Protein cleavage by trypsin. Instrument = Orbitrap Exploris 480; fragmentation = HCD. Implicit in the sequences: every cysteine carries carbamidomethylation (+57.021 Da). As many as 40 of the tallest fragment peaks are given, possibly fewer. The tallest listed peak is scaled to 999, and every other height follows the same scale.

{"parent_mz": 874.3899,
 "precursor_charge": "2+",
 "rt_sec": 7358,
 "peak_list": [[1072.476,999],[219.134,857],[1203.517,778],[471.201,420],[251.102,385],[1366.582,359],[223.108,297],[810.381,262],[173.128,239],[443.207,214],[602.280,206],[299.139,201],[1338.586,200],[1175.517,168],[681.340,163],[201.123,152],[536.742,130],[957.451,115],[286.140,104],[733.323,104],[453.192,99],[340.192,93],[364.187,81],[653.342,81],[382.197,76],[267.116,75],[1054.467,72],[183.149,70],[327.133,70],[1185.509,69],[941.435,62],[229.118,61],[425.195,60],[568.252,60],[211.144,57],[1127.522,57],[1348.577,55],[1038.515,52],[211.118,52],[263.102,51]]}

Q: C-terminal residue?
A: Leucine or isoleucine, written L/I.

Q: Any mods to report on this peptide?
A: The answer is no.

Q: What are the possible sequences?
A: MTTHPIEFDMYYSL
Match confidence: firm, 99%

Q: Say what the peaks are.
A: 183.149 (internal PI-CO), 201.123 (y2-H2O), 211.144 (internal PI), 219.134 (y2), 223.108 (internal YS-CO), 251.102 (internal YS), 263.102 (internal FD), 299.139 (internal YY-CO), 327.133 (internal YY), 364.187 (y3-H2O), 382.197 (y3), 443.207 (a4), 453.192 (b4-H2O), 471.201 (b4), 536.742 (b9^2), 568.252 (b5), 602.280 (internal PIEFD), 653.342 (a6), 681.340 (b6), 733.323 (internal PIEFDM), 810.381 (b7), 957.451 (b8), 1054.467 (b9-H2O), 1072.476 (b9), 1175.517 (a10), 1185.509 (b10-H2O), 1203.517 (b10), 1338.586 (a11), 1348.577 (b11-H2O), 1366.582 (b11)

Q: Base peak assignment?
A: m/z 1072.476, ion b9, the first 9 residues (MTTHPIEFD), charge 1+.